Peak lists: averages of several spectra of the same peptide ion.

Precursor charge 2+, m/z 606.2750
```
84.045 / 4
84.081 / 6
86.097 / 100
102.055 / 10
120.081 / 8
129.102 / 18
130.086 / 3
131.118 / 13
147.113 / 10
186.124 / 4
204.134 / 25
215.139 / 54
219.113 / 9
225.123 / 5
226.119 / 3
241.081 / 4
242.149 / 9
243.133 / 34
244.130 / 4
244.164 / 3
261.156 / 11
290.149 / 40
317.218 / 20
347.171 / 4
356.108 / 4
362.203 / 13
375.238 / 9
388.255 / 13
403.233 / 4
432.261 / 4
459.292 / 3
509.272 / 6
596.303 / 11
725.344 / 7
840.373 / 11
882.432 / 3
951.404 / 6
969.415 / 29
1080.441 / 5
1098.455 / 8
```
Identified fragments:
147.113  y1 +K
261.156  y2 +N
362.203  y3 +T
509.272  y4 +F
596.303  y5 +S
725.344  y6 +E
840.373  y7 +D
969.415  y8 +E
1098.455  y9 +Q[+0.9840]
243.133  b2 +LQ[+0.9840]
129.102  y1-H2O
130.086  y1-NH3
244.130  y2-NH3
1080.441  y9-H2O
225.123  b2-H2O
215.139  a2
84.045  Imm-E-H2O
84.081  Imm-K-NH3
86.097  Imm-L/I
102.055  Imm-E
120.081  Imm-F
Best hit: LQ[+0.9840]EDESFTNK (0.99)
Modifications: deamidation on Q2
Formula: C51H78N12O22
Theoretical neutral mass: 1210.5354 Da
Protein match: Cysteine synthase A (cysK, P0ABK5)
Protein positions: 284-293
Protein's organism: Escherichia coli
Residues whose order the peaks leave open: none

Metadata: The sample originates from Escherichia coli. The method of fragmentation was HCD.